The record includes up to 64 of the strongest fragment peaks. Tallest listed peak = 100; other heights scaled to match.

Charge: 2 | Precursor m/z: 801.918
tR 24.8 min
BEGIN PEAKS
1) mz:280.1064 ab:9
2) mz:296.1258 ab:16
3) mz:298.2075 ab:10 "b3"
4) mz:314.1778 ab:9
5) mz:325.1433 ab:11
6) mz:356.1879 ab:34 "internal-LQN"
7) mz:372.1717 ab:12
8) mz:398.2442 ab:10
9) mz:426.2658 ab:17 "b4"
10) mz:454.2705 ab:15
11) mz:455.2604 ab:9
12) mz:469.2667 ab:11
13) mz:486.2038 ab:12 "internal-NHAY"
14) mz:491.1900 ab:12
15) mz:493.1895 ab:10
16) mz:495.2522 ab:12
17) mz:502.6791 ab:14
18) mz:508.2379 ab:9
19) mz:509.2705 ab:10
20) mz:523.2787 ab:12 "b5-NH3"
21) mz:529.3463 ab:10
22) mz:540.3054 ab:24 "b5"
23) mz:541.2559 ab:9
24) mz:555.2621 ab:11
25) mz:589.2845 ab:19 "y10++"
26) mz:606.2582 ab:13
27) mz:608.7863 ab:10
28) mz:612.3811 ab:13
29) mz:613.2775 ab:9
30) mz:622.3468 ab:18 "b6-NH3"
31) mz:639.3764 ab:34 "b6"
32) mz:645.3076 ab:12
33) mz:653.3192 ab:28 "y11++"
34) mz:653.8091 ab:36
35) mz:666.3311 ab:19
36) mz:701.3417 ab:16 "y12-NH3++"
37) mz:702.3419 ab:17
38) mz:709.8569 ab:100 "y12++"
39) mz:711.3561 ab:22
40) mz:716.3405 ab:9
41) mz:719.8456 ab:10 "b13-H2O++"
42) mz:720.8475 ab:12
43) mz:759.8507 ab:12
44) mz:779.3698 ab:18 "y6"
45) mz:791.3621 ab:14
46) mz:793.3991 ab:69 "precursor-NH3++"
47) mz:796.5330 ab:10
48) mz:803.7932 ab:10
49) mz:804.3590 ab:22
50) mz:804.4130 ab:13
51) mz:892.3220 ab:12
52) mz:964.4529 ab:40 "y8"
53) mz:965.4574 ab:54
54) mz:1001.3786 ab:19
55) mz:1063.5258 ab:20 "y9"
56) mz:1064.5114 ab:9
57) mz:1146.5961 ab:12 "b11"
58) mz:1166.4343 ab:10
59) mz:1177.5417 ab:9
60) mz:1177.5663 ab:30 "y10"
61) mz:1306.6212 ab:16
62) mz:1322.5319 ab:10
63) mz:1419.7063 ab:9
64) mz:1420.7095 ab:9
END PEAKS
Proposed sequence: AILQNVGQNHAYFK
Confidence: 99%
Also possible: none in contention
Modifications: none; Calculated mass: 1601.8314 Da; Intensity explained: 46%; Cleavages seen: 7 of 13; Residues whose order the peaks leave open: A1-I2, G7-Q8, N9-A11, Y12-K14

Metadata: The sample: organism: Macaca fascicularis; material: sperm. Protease: trypsin. Spectrometer: timsTOF Pro.